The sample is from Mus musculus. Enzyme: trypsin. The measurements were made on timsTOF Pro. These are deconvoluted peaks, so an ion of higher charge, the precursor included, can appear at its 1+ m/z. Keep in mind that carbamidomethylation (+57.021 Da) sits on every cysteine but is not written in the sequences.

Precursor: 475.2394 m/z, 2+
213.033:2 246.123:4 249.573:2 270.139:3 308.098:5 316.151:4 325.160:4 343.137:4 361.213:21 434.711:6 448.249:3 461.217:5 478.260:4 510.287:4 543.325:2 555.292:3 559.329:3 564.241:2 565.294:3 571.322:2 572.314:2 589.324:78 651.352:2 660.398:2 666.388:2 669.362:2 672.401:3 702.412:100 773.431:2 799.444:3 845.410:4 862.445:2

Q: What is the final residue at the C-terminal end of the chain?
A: Arginine (R).

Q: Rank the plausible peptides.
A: SCLLDSVR (prob. 0.98)

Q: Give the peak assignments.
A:
316.151	LDS internal
343.137	b3-18
361.213	y3
571.322	y5-18
572.314	y5-17
589.324	y5
702.412	y6
845.410	y7-17
862.445	y7

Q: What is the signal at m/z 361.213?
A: That's y3 at m/z 361.213, in other words the last 3 residues (SVR), charge 1+.